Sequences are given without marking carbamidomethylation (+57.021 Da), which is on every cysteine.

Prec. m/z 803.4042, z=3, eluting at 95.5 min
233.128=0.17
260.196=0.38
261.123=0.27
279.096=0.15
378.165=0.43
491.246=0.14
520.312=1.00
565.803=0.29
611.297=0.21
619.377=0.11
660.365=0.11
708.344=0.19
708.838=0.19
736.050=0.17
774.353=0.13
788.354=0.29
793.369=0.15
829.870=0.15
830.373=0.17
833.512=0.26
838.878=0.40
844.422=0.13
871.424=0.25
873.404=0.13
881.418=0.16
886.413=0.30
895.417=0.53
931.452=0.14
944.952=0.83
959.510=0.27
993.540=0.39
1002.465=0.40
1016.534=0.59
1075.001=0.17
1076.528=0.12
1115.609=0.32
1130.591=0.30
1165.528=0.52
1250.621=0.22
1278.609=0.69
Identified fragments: y2 260.196, y4 520.312, y5 619.377, y7 833.512, y8 993.540, y9 1130.591, y9(2+) 565.803, y18(3+) 736.050, b8 871.424, b9 1002.465, b10 1165.528, b11 1278.609, b12(2+) 708.344, b13(2+) 788.354, b14(2+) 838.878, b15(2+) 895.417, b16(2+) 944.952, b18(2+) 1075.001, b7-17(2+) 378.165, b14-18(2+) 829.870, b15-18(2+) 886.413, a11 1250.621, PY-28 internal 233.128, PY internal 261.123, b14-18(2+) iso1 830.373
Rank 1: SDIGRENVMYIHCTLVPYIK
Assignment confidence: 90%
Chemical formula: C107H170N28O31S2
Monoisotopic mass: 2407.2028 Da
Matched intensity: 75%
Bonds covered: 11 of 19
Residues the ladder does not order: S1-D2, I3-V8, P17-Y18, I19-K20

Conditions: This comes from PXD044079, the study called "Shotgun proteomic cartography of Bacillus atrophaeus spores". The biological source of the sample is Bacillus atrophaeus ATCC 9372. Recorded for this sample: strain: ATCC 9372; material: spores; extract: SDS-PAGE single band, trypsin digest. Peptides were produced with trypsin as the protease. The measurements were made on Q Exactive HF.